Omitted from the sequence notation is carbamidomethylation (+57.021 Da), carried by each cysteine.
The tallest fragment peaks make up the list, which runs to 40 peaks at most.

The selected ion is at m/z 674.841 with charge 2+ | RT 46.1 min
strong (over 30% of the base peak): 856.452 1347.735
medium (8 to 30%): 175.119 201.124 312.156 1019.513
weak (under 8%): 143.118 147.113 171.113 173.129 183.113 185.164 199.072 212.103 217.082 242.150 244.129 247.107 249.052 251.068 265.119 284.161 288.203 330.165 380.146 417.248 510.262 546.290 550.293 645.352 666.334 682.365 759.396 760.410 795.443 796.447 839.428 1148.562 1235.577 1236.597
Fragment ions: y1+ +R (175.119) | y2+ +L (288.203) | y3+ +E (417.248) | y4+ +E (546.290) | y5+ +V (645.352) | y6+ +N (759.396) | y7+ +P (856.452) | y8+ +Y (1019.513) | y8++ (510.262) | y9+ +E (1148.562) | y10+ +S (1235.577) | b2+ +LS (201.124) | b3+ +E (330.165) | y7-NH3+ (839.428) | b2-H2O+ (183.113) | b3-H2O+ (312.156) | a2+ (173.129) | prec-NH3++ (666.334) | internal SE-H2O (199.072) | internal PN (212.103) | internal SE (217.082) | internal SEY (380.146)
ID: LSEYPNVEELR - secure
Share of listed intensity explained: 68%
Bond coverage: 10 of 10
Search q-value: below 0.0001
From protein: Rho guanine nucleotide exchange factor 12 (ARHGEF12, Q9NZN5)
Position in protein: 1001-1011
Protein's organism: Homo sapiens
Observed mass: 1347.667 Da
Order not fixed by the main ion series: none

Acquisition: The sample was sourced from Homo sapiens. The sample was digested using trypsin.